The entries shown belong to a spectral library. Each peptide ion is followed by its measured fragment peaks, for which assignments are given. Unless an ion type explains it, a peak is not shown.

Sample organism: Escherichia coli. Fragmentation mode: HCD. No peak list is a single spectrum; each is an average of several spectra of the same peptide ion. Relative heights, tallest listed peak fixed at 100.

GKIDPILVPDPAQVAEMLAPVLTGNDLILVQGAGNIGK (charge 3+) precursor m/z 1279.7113
297.157 15 PAQ internal
317.220 8 y(3)
324.230 19 PIL internal
381.179 9 PDPA internal
396.227 11 b(4)-H2O
411.262 10 PVLT internal
414.237 13 b(4)
488.286 20 y(5)
509.238 21 PDPAQ internal
559.321 8 y(6)
596.304 11 PAQVAE internal
616.344 45 y(7)
624.375 11 b(6)
737.460 28 b(7)
744.403 39 y(8)
757.935 8 b(15)++
822.458 22 b(16)++
836.528 67 b(8)
843.471 49 y(9)
887.977 16 b(17)++
940.041 20 y(19)++
944.520 12 b(18)++
956.558 64 y(10)
980.039 15 b(19)++
1048.608 16 b(10)
1069.642 23 y(11)
1182.724 16 y(12)
1297.751 10 y(13)
1411.793 12 y(14)
1468.819 42 y(15)
1569.868 36 y(16)
1682.949 18 y(17)
1862.045 14 y(19)-NH3
1879.086 100 y(19)
1888.039 12 b(18)
1950.114 18 y(20)
1959.079 35 b(19)
Posterior probability: 99%

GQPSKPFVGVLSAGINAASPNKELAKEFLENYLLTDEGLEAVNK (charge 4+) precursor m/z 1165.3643
344.198 11 PFV internal
360.226 18 y(3)
370.174 11 b(4)
431.264 33 y(4)
500.289 13 PFVGV internal
560.307 19 y(5)
613.373 13 PFVGVL internal
656.379 17 PSKPFV internal
663.366 12 b(14)++
719.909 9 b(15)++
730.414 27 y(7)
812.460 28 b(17)++
812.950 14 b(17)++ 13C
841.455 16 b(8)
859.456 33 y(8)
898.486 12 b(9)
974.484 41 y(9)
997.546 18 b(10)
1075.532 100 y(10)
1110.624 16 b(11)
1119.095 12 y(42)++++
1119.347 29 y(42)++++ 13C
1119.600 37 y(42)++++ 13C2
1125.611 16 b(23)++
1157.616 16 b(33)+++
1161.113 15 p-NH3++++
1182.144 13 b(24)++
1188.617 96 y(11)
1197.658 11 b(12)
1217.668 24 b(25)++
1301.701 73 y(12)
1325.723 14 b(14)
1387.731 27 y(39)+++
1430.751 12 y(25)-NH3++
1438.800 13 b(15)
1439.252 13 y(25)++
1439.767 26 y(25)++ 13C
1440.249 15 y(25)++ 13C2
1464.767 28 y(13)
1578.812 34 y(14)
1695.895 13 y(31)++
1707.854 25 y(15)
Posterior probability: 99%